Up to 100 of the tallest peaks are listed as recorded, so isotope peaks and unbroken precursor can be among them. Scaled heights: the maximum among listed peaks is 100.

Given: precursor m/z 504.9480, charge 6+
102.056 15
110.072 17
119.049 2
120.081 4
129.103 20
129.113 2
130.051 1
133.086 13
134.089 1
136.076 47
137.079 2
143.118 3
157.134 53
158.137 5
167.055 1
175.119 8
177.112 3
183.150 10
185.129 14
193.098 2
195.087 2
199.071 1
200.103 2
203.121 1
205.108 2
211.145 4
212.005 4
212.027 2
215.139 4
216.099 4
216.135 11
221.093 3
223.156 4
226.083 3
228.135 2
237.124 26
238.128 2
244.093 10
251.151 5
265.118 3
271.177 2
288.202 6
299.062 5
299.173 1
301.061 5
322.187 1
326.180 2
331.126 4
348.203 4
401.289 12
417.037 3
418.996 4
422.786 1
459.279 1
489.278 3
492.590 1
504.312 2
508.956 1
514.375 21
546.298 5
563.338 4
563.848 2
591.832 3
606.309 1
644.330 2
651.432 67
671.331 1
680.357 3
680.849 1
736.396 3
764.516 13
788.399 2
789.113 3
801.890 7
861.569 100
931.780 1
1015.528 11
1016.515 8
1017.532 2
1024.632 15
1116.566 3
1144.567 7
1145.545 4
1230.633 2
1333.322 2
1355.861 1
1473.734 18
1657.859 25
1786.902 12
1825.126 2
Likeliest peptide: AINESKPSFIRVEADELTYPLHIIIR, near certain
Formula: C138H222N36O40
Calculated monoisotopic mass: 3023.6444 Da
Precursor error: -0.0 ppm
Cleavages seen: 13 of 25
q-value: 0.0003
Protein match: Carboxypeptidase 1 (ypwA, P50848)
Measured neutral mass: 3023.644 Da
Assigned peaks: imm. E 102.056, imm. H 110.072, imm. F 120.081, imm. R 129.113, imm. Y 136.076, imm. Y+i 137.079, a2 157.134, a2+i 158.137, y1 175.119, int(PL-28) 183.150, b2 185.129, int(PL) 211.145, int(LT) 215.139, int(NE-28) 216.099, int(SK) 216.135, int(LH-28) 223.156, int(NE-18) 226.083, int(IN) 228.135, int(TY-28) 237.124, int(TY-28)+i 238.128, int(NE) 244.093, int(LH) 251.151, int(TY) 265.118, a3 271.177, y2 288.202, b3 299.173, int(NES) 331.126, int(PLH) 348.203, y3 401.289, y4 514.375, y5 651.432, b13^2 736.396, y6 764.516, y7 861.569, y8 1024.632, b15 1657.859, b16 1786.902

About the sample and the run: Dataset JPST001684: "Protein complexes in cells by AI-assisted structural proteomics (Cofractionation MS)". Organism(s): Bacillus subtilis subsp. subtilis str. 168. Proteolysis: trypsin. The mass spectrometer used for acquisition was Q Exactive.